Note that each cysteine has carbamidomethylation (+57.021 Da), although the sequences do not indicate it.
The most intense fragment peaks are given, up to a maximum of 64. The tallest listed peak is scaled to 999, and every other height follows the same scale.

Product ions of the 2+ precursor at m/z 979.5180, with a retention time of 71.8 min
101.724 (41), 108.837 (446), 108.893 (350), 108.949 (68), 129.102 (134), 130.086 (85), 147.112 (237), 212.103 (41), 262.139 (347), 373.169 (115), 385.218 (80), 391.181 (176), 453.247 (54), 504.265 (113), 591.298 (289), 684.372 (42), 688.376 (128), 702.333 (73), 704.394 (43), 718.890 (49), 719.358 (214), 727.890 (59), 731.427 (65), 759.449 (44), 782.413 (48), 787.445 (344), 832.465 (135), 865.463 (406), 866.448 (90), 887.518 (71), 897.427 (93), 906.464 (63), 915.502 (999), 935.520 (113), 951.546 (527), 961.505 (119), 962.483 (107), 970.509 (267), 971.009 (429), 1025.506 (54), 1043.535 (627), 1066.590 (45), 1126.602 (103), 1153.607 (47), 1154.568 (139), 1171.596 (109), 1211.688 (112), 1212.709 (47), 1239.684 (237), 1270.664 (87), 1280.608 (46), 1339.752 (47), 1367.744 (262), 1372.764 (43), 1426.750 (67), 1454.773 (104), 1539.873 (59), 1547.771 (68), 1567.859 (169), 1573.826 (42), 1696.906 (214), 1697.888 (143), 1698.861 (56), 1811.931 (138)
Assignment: IDRFGVVQPNIQSLEDK
Probability: 99%
Alternatives: none
Modifications: none | Calculated mass: 1957.0269 Da | Backbone bonds with an ion: 13 of 16 | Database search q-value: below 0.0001 | Precursor neutral mass: 1957.021 Da | Stretches of unproven order: I1-D2, G5-V6, P9-N10
Assigned peaks:
b8 915.50
y9 1043.54
parent-NH3^2+ 971.01
y15^2+ 865.46
y2 262.14
b7 787.45
y5 591.30
parent-H2O^2+ 970.51
b12 1367.74
y1 147.11
b11 1239.68
y6 719.36
b15 1696.91
y3 391.18
b14 1567.86
y10-NH3 1154.57
b16 1811.93
y1-H2O 129.10
b6 688.38
y3-H2O 373.17
y4 504.27
a11 1211.69
y10 1171.60
b13 1454.77
b10 1126.60
y11 1270.66
y1-NH3 130.09
b3 385.22
y6-NH3 702.33
y13 1426.75
b16^2+ 906.46
b13^2+ 727.89
int. QPNI 453.25
b13-H2O^2+ 718.89
a12 1339.75
a7 759.45
b12^2+ 684.37
y14 1573.83
int. PN 212.10

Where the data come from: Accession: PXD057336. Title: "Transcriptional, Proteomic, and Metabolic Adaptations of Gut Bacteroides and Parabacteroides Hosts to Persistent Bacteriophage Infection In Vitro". The protein sample was treated with trypsin for digestion. The fragmentation method was HCD, and the measurements were made on Orbitrap Exploris 480.